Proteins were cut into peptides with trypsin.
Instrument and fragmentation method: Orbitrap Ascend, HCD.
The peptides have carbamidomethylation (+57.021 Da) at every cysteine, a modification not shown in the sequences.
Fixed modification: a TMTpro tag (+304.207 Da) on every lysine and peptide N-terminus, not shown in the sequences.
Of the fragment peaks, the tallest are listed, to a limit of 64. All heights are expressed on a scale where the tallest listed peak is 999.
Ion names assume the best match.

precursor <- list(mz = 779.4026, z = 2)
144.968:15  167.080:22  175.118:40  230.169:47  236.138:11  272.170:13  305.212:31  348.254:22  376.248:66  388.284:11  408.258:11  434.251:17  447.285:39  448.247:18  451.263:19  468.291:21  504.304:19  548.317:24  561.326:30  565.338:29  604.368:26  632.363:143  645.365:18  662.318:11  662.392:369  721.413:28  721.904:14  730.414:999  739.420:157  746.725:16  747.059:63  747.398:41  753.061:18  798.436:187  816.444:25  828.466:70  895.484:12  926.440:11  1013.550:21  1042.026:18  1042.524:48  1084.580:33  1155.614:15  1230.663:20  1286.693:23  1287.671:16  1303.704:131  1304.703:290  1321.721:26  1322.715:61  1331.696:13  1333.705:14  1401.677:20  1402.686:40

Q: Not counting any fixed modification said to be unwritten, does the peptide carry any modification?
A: Yes. Modification entry: phosphorylation on S7.

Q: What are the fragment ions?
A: 175.118 y1 +R; 468.291 y4 +PPV; 565.338 y5 +P; 662.392 y6 +P; 926.440 y8 +PS(+79.97); 376.248 b1 +A; 447.285 b2 +A; 504.304 b3 +G; 561.326 b4 +G; 632.363 b5 +A; 451.263 y4-NH3; 548.317 y5-NH3; 645.365 y6-NH3; 828.466 y8-H3PO4; 1013.550 y11-H3PO4; 1084.580 y12-H3PO4; 798.436 b7-H3PO4; 895.484 b8-H3PO4; 348.254 a1; 604.368 a5; 730.414 precursor-H3PO4++; 305.212 cleaved tag

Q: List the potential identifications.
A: AAGGAPS(+79.97)PPPPVR
Conf.: high, 99%
Close rivals: none close

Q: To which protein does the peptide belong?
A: TBC1 domain family member 10B (TBC1D10B, Q4KMP7, Homo sapiens), residues 672 to 684.

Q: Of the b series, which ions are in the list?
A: b1, b2, b3, b4 and b5.

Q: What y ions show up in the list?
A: y1, y4, y5, y6 and y8.